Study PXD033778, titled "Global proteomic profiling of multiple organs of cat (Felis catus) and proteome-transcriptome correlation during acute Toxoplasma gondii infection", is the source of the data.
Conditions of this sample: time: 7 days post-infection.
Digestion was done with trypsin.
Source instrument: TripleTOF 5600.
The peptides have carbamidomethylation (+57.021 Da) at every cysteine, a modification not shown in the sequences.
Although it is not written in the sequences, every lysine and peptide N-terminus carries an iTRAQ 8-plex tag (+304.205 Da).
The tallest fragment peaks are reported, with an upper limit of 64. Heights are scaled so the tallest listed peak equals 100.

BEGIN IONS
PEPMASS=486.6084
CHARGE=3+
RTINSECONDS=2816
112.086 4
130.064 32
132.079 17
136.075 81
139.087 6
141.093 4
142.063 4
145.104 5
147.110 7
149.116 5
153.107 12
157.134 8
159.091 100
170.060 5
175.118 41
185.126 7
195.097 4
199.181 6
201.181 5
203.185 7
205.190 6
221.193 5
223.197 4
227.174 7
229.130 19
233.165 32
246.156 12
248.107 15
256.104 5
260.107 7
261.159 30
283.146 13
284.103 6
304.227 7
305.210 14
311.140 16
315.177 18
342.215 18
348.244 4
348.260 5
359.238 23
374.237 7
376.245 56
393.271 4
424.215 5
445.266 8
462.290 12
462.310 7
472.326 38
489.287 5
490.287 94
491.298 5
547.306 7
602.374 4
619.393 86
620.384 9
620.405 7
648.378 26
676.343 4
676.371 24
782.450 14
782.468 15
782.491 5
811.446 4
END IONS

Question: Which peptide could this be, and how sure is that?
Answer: {"ANWYFLLAR": "very strong"}

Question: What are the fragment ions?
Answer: 112.09 (imm(R-NH3)), 136.08 (imm(Y)), 157.13 (internal LA-CO), 159.09 (imm(W)), 175.12 (y1+), 185.13 (internal LA), 199.18 (internal LL-CO), 227.17 (internal LL), 229.13 (y2-NH3+), 233.17 (internal FL-CO), 246.16 (y2+), 261.16 (internal FL), 283.15 (internal YF-CO), 305.21 (cleaved tag), 311.14 (internal YF), 342.22 (y3-NH3+), 348.26 (a1+), 359.24 (y3+), 376.25 (b1+), 462.29 (a2+), 472.33 (y4+), 490.29 (b2+), 602.37 (y5-NH3+), 619.39 (y5+), 648.38 (a3+), 676.37 (b3+), 782.45 (y6+)

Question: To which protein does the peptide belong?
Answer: Medium-chain specific acyl-CoA dehydrogenase, mitochondrial (ALDH1A3, A0ABI7Y1A1), residues 258 to 266.

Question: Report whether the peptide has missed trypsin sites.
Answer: No missed cleavages.

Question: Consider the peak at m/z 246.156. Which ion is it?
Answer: The identity of the m/z 246.156 peak is y2+: the last 2 residues (AR), charge 1+.